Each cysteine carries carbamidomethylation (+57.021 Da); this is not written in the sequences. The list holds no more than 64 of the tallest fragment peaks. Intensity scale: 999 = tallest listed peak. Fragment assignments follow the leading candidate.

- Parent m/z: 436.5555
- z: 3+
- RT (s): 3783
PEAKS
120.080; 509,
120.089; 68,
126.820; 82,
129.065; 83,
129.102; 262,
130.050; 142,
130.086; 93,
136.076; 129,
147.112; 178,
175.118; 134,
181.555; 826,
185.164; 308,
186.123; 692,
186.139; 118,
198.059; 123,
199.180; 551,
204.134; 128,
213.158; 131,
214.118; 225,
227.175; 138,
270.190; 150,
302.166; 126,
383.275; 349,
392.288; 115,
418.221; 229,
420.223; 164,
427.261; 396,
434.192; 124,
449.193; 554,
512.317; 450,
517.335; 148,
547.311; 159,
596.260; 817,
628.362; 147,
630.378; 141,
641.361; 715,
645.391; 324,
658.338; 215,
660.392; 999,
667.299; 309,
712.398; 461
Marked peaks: 175.12: y1+ +R, 449.19: y3+ +NC, 596.26: y4+ +F, 667.30: y5+ +A, 270.19: b2+ +RL, 383.28: b3+ +L, 512.32: b4+ +E, 641.36: b5+ +E, 712.40: b6+ +A, 120.08: imm. F
Proposed sequence: RLLEEAFNCR
Estimated confidence: almost certain
Chemical formula: C55H90N18O17S | Intensity explained: 37% | From protein: Thimet oligopeptidase (Thop1, Q8C1A5) | Residues: 238-247 | Organism: Mus musculus | Observed mass: 1306.645 Da

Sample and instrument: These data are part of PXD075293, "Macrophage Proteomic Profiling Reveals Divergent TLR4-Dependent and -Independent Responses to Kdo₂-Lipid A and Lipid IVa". Species: Mus musculus. Sample details: strain: immortalized bone-marrow-derived macrophages (iBMDM); material: cells; genotype: AOAH knockout; treatment: Pam3CSK4 priming then transfected Kdo2-lipid A (double stimulation); time: 6 h priming then 24 h transfection. Proteolysis: trypsin. Instrument used: LTQ Orbitrap Elite. Fragmentation used: HCD.